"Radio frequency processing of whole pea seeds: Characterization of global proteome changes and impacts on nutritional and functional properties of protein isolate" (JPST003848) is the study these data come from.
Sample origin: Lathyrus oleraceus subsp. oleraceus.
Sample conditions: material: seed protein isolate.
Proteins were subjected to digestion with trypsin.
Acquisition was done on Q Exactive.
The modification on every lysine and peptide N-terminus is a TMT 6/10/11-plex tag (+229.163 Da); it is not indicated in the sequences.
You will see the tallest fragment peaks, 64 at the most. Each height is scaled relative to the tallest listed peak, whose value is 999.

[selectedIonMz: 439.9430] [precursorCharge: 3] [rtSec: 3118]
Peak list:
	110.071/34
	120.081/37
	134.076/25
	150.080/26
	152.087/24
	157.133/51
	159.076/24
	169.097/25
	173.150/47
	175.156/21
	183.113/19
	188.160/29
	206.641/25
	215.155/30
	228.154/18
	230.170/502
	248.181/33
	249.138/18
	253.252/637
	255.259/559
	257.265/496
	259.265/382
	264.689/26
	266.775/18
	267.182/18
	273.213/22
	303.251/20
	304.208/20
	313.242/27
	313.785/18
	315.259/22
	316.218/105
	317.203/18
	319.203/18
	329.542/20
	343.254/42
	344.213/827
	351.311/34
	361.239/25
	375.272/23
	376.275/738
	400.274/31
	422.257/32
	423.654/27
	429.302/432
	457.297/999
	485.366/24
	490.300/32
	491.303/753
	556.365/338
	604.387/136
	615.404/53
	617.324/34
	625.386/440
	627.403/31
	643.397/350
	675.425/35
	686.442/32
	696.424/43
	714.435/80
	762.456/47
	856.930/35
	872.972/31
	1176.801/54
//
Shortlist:
  NIVSALDK, 99%
Molecular formula: C53[13C]8H106N12[15N]2O17; Share of listed intensity explained: 65%; Backbone bonds with an ion: 7 of 7; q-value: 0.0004; From protein: p54 protein (p54, O49927); Location: 434-441; Protein's organism: Pisum sativum; Neutral mass: 1316.807 Da; Order taken from the database: none
Assignments: int. SA at 159.076, intact tag at 230.170, a1 at 316.218, b1 at 344.213, y1 at 376.275, y6-H2O^2+ at 422.257, a2 at 429.302, b2 at 457.297, y2 at 491.303, b3 at 556.365, y3 at 604.387, a4 at 615.404, b4-H2O at 625.386, b4 at 643.397, y4 at 675.425, a5 at 686.442, b5-H2O at 696.424, b5 at 714.435, y5 at 762.456